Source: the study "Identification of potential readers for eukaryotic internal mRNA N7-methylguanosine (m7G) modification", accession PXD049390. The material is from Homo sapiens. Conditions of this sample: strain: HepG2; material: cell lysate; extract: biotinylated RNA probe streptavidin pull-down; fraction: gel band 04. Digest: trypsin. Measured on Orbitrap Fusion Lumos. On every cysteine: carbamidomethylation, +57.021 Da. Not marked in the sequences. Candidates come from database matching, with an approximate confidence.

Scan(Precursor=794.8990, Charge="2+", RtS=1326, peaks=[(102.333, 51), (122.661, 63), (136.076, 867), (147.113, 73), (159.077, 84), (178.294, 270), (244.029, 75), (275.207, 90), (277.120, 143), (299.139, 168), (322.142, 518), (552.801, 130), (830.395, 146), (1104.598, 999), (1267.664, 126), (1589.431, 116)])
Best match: SAYYPEDLFIDKK, 0.90
PTMs: none
Chemical formula: C75H109N15O23
Cleavages seen: 5 of 12
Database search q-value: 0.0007
Source protein: Glypican-3 (GPC3, P51654)
Protein positions: 359-371
Measured neutral mass: 1587.783 Da
Order not fixed by the main ion series: S1-A2, P5-D11
Peak labels: [(147.11, "y1 +K"), (275.21, "y2 +K"), (1104.60, "y9"), (552.80, "y9^2+"), (1267.66, "y10 +Y"), (159.08, "b2 +SA"), (322.14, "b3 +Y"), (136.08, "Y immonium")]